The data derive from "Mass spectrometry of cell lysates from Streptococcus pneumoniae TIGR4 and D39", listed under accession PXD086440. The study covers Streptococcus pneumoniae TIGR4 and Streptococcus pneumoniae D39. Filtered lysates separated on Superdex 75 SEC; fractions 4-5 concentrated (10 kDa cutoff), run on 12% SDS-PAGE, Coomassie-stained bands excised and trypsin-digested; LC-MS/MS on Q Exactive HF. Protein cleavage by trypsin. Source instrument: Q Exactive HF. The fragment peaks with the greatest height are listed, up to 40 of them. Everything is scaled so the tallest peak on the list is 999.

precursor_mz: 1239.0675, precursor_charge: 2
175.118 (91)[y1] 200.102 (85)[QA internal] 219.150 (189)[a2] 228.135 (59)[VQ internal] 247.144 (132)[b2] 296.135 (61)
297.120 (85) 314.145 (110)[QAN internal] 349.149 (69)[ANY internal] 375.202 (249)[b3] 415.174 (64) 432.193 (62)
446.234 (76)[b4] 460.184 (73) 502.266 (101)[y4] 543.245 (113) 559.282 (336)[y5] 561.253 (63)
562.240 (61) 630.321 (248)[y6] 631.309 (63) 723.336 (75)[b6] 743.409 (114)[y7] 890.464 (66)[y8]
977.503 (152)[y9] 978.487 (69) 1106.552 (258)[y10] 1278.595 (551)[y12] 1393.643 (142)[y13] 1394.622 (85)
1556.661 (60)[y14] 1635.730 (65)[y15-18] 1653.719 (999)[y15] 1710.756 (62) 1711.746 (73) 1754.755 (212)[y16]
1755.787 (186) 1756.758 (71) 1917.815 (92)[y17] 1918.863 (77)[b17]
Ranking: {"FVQANYTPYDGDESFLAGPTER": "confident, 99%"}
Modifications: none
Chemical formula: C111H157N27O38
Theoretical neutral mass: 2476.1183 Da
Error: +0.9 ppm
Backbone bonds with an ion: 17 of 21
Protein: Formate acetyltransferase (pflB, A0A0H2ZQE4)
Order not fixed by the main ion series: F1-V2, G11-D12, P19-E21